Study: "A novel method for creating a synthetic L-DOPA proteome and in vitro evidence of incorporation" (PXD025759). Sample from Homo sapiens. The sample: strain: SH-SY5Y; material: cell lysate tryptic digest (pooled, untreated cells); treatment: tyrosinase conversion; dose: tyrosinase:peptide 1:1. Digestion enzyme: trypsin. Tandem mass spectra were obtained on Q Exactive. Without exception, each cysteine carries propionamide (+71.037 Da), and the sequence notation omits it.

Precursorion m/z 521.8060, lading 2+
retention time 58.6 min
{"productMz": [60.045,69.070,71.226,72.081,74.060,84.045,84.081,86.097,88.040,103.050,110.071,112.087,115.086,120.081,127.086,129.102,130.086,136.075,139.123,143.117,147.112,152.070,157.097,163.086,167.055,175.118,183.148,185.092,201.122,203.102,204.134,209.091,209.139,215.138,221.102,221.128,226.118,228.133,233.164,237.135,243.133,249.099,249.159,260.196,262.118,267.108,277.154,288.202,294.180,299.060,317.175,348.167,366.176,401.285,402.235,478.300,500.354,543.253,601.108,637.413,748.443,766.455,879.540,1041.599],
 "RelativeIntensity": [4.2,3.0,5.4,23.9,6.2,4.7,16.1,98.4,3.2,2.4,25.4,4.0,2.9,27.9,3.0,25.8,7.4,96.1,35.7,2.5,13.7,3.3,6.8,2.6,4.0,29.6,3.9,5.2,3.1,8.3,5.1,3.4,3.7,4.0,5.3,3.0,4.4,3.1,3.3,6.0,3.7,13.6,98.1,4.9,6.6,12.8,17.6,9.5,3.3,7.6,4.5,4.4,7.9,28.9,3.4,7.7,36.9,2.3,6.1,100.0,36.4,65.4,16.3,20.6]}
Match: YIEHVLLR
Match probability: 99%
Molecular formula: C49H79N13O12 | Calculated monoisotopic mass: 1041.5971 Da | Precursor mass error: +0.3 ppm | Bond coverage: 7 of 7 | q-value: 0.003 | Precursor neutral mass: 1041.597 Da | Specificity: one end was not made by the enzyme | Stretches of unproven order: none
Assigned peaks: y5+ (637.413), L/I immonium (86.097), a2+ (249.159), Y immonium (136.075), y6+ (766.455), y4+ (500.354), y6-H2O+ (748.443), y1+ (175.118), y3+ (401.285), H immonium (110.071), V immonium (72.081), b2+ (277.154), y7+ (879.540), internal EH-H2O (249.099), internal EH (267.108), y2+ (288.202), internal EHV (366.176), internal HV (237.135), E-H2O immonium (84.045), internal EHV-H2O (348.167), R-NH3 immonium (112.087), internal IE-CO (215.138), internal HV-CO (209.139), internal IE (243.133), b4+ (543.253)